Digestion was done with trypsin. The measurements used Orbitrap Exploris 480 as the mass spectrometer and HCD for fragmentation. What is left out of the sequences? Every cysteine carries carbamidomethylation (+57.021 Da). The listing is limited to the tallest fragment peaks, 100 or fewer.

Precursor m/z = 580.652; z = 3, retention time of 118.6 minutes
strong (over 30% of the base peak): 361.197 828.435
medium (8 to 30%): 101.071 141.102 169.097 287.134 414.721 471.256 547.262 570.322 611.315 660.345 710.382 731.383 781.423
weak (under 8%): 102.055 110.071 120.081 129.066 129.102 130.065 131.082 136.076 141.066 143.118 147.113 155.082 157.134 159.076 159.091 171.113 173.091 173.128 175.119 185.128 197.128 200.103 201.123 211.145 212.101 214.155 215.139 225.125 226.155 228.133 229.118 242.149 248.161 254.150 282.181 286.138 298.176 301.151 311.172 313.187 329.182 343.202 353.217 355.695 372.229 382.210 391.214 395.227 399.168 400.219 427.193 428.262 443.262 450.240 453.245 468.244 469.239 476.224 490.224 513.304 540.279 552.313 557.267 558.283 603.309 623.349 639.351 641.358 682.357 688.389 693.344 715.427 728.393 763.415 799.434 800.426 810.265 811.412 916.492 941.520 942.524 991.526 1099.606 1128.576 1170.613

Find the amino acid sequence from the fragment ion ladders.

Precursor (3+) at m/z 580.652: neutral mass 1738.934 Da.

Take water plus a proton (19.018) as the start and read the y series from the C-terminus:
y1 175.119: +156.101 = R
y2 361.197: +186.078 = W
y3 476.224: +115.027 = D
y4 547.262: +71.038 = A
y5 660.345: +113.083 = L/I
y6 731.383: +71.038 = A
y7 828.435: +97.052 = P
y8 941.520: +113.085 = L/I
Going from the last y ion to the whole peptide (MH+): 798.42 = a gap, left open

b series, read from the N-terminus, starting from a proton (1.007):
b2 159.076: +158.069 = a gap that could be A + S, or G + T
b3 287.134: +128.058 = Q
b4 400.219: +113.085 = L/I
b5 471.256: +71.037 = A
b6 570.322: +99.066 = V
b7 641.358: +71.036 = A
b8 728.393: +87.035 = S
b9 799.434: +71.041 = A

Putting the steps together: [158.069 Da]QLAVASALPALADWR. This is not a full sequence. L stands for leucine or isoleucine, which have the same mass.

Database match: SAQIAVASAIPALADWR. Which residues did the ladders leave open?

Gap 158.069 -> SA (158.069)
Total: 1738.937 Da calculated, 1738.934 Da from the precursor.

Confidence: high, 99%
Ions assigned: y7 828.435 | y2 361.197 | y7^2 414.721 | int(PA) 169.097 | imm Q 101.071 | y5 660.345 | y6 731.383 | b8-H2O 710.382 | y4 547.262 | b5 471.256 | b3 287.134 | int(PA-CO) 141.102 | b9-H2O 781.423 | b6 570.322 | b7 641.358 | int(PALAD) 468.244 | b2 159.076 | b4 400.219 | y1 175.119 | int(AV-CO) 143.118 | int(AIP) 282.181 | b8 728.393 | a2 131.082 | int(IA) 185.128 | b5-H2O 453.245 | b9 799.434 | b7-H2O 623.349 | b6-H2O 552.313 | int(IA-CO) 157.134 | int(AQ) 200.103 | int(AV) 171.113 | y3 476.224 | b4-H2O 382.210 | int(AIPA) 353.217 | b2-H2O 141.066 | y8 13C 942.524 | int(QI-CO) 214.155 | imm W 159.091 | int(QI) 242.149 | y8 941.520 | int(AQI) 313.187 | int(AVAS) 329.182 | int(IP) 211.145 | a5 443.262 | y7-NH3 811.412